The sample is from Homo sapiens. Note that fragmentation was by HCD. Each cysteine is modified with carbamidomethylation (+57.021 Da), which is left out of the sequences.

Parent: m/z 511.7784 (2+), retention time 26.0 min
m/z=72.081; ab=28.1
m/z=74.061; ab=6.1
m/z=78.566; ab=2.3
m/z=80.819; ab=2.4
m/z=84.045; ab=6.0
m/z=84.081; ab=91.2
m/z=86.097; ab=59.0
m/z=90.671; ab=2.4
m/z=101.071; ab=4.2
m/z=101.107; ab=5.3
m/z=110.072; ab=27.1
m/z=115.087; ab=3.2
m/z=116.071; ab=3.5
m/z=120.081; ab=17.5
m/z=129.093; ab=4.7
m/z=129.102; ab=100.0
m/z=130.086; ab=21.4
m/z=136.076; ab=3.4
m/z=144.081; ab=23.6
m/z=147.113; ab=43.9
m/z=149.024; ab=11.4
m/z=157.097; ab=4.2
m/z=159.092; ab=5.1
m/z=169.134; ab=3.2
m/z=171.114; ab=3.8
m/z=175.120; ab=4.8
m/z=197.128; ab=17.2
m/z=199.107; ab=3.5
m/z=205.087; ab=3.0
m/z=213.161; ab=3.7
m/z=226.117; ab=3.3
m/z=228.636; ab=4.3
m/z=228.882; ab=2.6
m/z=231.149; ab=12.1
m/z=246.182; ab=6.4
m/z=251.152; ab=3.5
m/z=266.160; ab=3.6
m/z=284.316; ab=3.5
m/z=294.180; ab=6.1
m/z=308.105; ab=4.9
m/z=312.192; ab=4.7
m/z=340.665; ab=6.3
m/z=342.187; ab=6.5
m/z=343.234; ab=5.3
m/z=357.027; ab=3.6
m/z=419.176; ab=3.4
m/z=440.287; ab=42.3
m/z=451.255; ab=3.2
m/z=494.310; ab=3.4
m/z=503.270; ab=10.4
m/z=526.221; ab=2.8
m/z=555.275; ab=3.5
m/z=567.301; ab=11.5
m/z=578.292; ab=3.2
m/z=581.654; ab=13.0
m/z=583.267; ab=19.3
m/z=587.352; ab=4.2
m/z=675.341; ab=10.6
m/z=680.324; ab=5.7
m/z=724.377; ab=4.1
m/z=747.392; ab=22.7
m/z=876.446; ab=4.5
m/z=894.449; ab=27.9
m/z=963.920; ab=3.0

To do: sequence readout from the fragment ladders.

The 2+ precursor ion, m/z 511.7784, has neutral mass 1021.542 Da.

y series from the C-terminal end, starting value H2O + H+ (19.018):
y1 147.113: +128.095 = K
y2 246.182: +99.069 = V
y3 343.234: +97.052 = P
y4 440.287: +97.053 = P
y5 587.352: +147.065 = F
y6 747.392: +160.040 = C(+57.02)
y7 894.449: +147.057 = F
Intact peptide (MH+) less the final y ion: 128.10 = K

b series, N-terminal end first, starting from the mass of a proton (1.007):
b 583.267: +582.260 = residues left unassigned
b 680.324: +97.057 = P
b 876.446: +196.122 = a gap that could be P + V
From the last b ion to the whole peptide (MH+ - H2O): 128.09 = K

Matched peptide: KFCFPPVK. Calculated mass: 1021.542 Da.

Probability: 99%
Annotation: 72.081 (imm V) | 84.081 (imm K-NH3) | 101.107 (a1+) | 120.081 (imm F) | 129.102 (y1-H2O+) | 130.086 (y1-NH3+) | 147.113 (y1+) | 246.182 (y2+) | 294.180 (y5++) | 340.665 (b5++) | 343.234 (y3+) | 419.176 (b3-NH3+) | 440.287 (y4+) | 503.270 (precursor-NH3++) | 555.275 (a4+) | 583.267 (b4+) | 587.352 (y5+) | 680.324 (b5+) | 747.392 (y6+) | 876.446 (b7+) | 894.449 (y7+)